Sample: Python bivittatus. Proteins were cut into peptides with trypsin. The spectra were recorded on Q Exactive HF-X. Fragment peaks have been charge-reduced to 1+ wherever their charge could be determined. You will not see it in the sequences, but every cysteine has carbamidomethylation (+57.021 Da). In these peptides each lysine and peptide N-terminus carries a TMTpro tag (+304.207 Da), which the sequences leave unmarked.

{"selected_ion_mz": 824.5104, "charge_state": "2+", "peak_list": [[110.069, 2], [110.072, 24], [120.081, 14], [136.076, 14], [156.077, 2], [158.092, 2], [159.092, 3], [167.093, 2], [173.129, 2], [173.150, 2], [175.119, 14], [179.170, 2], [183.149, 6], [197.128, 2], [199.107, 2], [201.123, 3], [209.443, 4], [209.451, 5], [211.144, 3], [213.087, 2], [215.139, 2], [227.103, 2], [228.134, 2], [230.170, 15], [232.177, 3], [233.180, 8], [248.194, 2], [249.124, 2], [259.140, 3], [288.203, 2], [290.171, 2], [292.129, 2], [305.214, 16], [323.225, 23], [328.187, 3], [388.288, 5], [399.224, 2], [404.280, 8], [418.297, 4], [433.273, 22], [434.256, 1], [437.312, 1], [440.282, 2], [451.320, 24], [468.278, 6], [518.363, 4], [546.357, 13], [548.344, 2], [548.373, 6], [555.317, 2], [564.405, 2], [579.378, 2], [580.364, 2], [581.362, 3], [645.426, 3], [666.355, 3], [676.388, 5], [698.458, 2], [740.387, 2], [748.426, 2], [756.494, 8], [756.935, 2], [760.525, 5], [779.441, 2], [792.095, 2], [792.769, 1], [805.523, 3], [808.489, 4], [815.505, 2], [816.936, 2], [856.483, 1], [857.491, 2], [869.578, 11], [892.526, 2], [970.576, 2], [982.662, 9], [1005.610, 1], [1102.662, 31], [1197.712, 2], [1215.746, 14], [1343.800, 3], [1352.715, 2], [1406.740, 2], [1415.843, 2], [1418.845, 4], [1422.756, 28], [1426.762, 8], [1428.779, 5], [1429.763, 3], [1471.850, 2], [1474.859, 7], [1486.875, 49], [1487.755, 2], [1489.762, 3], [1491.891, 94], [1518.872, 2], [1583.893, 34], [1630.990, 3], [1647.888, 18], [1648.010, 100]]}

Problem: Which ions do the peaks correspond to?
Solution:
- y_1 +R, 175.12
- y_5, 666.36
- y_6 +L, 779.44
- y_7 +L, 892.53
- y_8 +L, 1005.61
- y_9 +P, 1102.66
- y_10 +L, 1215.75
- b_1 +Q, 433.27
- b_2 +L, 546.36
- b_4 +PL, 756.49
- b_5 +L, 869.58
- b_6 +L, 982.66
- y_1-NH3, 158.09
- y_2-NH3, 259.14
- a_2, 518.36
- p-H2O++, 815.51
- p, 1648.01
- imm(Y), 136.08
- intact tag, 305.21

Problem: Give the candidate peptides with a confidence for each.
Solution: QLPLLLYQVTR
Confidence: 99%

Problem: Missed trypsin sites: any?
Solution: No site was missed.